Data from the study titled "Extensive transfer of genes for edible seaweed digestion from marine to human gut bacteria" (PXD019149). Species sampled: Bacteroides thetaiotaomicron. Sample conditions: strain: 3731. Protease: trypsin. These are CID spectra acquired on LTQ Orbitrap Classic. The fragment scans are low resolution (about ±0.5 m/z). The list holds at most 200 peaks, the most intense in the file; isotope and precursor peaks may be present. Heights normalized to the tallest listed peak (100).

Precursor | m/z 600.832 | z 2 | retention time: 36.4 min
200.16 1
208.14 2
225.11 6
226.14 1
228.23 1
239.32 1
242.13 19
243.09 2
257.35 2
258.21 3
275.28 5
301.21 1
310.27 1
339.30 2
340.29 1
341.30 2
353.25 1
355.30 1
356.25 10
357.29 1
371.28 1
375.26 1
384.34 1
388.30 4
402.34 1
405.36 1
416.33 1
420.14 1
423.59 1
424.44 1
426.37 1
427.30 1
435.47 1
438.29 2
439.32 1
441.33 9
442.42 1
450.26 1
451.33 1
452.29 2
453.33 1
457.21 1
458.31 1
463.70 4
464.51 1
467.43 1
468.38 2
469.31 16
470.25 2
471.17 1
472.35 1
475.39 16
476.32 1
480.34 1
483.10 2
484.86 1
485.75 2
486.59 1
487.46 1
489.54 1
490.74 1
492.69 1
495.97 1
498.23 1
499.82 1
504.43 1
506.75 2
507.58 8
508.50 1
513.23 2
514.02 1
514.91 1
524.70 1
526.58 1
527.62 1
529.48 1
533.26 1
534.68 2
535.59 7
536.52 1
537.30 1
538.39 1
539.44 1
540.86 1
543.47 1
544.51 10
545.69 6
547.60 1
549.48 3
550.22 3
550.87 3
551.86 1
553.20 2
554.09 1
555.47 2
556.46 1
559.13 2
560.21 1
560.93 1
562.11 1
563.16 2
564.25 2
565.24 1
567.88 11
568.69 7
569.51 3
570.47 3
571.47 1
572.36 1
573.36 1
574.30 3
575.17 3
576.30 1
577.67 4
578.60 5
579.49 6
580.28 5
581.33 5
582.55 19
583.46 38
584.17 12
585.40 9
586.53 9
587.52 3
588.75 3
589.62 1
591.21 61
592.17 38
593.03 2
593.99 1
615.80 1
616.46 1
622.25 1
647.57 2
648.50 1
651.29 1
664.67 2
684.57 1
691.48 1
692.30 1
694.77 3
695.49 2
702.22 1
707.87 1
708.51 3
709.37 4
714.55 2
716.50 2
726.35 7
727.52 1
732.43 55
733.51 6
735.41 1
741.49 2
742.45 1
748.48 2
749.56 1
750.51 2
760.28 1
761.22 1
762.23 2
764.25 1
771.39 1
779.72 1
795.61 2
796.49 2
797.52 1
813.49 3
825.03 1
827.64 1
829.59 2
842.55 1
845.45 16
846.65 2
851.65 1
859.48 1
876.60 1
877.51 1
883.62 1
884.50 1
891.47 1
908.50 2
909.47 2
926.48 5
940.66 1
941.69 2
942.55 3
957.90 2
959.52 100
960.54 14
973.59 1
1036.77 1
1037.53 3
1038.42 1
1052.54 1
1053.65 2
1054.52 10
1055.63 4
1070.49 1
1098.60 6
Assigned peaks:
* 225.11 = b2-NH3
* 242.13 = b2
* 258.21 = y2-NH3
* 275.28 = y2
* 339.30 = b3-NH3
* 356.25 = b3
* 357.29 = b3 isotope
* 388.30 = y3
* 441.33 = a4
* 452.29 = b4-NH3
* 453.33 = b4-NH3 isotope
* 469.31 = b4
* 470.25 = b4 isotope
* 475.39 = y4
* 476.32 = y4 isotope
* 544.51 = y9 2+
* 581.33 = b5-NH3
* 709.37 = b6-NH3
* 726.35 = b6
* 727.52 = b6 isotope
* 732.43 = y6
* 733.51 = y6 isotope
* 813.49 = b7
* 845.45 = y7
* 846.65 = y7 isotope
* 909.47 = b8-NH3
* 926.48 = b8
* 942.55 = y8-NH3
* 959.52 = y8
* 960.54 = y8 isotope
* 1037.53 = b9-NH3
* 1038.42 = b9-NH3 isotope
* 1054.52 = b9
* 1055.63 = b9 isotope
Leading candidate: LQNIEQSLQK
Posterior probability: 99%
Lower-ranked matches: none
Chemical formula: C51H89N15O18
Matched intensity: 44%
Bonds covered: 8 of 9
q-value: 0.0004
Neutral mass: 1199.649 Da
Order not fixed by the main ion series: E5-Q6